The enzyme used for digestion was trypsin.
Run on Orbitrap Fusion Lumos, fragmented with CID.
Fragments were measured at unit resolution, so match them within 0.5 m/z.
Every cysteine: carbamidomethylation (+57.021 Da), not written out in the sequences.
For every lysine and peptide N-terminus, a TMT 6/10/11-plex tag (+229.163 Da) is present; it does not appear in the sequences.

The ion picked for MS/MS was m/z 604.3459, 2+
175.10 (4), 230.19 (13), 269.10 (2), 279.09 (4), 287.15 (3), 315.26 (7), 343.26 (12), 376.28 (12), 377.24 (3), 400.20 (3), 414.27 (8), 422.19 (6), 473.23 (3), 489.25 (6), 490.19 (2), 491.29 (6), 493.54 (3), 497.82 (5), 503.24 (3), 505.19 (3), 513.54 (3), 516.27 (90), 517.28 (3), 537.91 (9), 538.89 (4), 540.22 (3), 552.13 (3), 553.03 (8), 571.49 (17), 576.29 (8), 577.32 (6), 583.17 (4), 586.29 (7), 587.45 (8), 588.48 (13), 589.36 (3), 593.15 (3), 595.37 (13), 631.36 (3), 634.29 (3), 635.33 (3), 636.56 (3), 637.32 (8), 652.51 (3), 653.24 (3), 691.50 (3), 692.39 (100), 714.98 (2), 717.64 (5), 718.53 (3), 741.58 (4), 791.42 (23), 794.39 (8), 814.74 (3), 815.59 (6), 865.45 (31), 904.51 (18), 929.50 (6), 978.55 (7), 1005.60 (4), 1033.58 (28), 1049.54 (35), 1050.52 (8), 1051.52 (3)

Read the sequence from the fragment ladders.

With m/z 604.3459 and charge 2+, the precursor has a neutral mass of 1206.677 Da.

Start at 19.018 (water plus a proton) and follow the y series from the C-terminus:
y1 175.10: +156.08 = R
y 516.27: +341.17 = an unassigned stretch
y 631.36: +115.09 = D
y 794.39: +163.03 = Y
y 865.45: +71.06 = A
From: last y ion; to: whole peptide (MH+); difference: 342.23 = L/I with the terminal +229.16

b series, N-terminal residue first, counted from a proton (1.007):
b1 343.26: +342.25 = L/I with the terminal +229.16
b2 414.27: +71.01 = A
b3 577.32: +163.05 = Y
b4 692.39: +115.07 = D
b5 791.42: +99.03 = V
b6 904.51: +113.09 = L/I
b7 1033.58: +129.07 = E
Step from the last b ion to MH+ less water: 156.09 = R

The matched sequence, IAYDVLER, has a theoretical mass of 1206.681 Da. The masses do not tell L from I, so that choice is not read from the ladders.

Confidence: 99%
What each peak is: 175.10 -> y(1), 287.15 -> y(2)-NH3, 315.26 -> a(1), 343.26 -> b(1), 400.20 -> y(3)-NH3, 414.27 -> b(2), 516.27 -> y(4), 517.28 -> y(4) iso1, 577.32 -> b(3), 595.37 -> prec-H2O^2, 631.36 -> y(5), 692.39 -> b(4), 791.42 -> b(5), 794.39 -> y(6), 865.45 -> y(7), 904.51 -> b(6), 1005.60 -> a(7), 1033.58 -> b(7)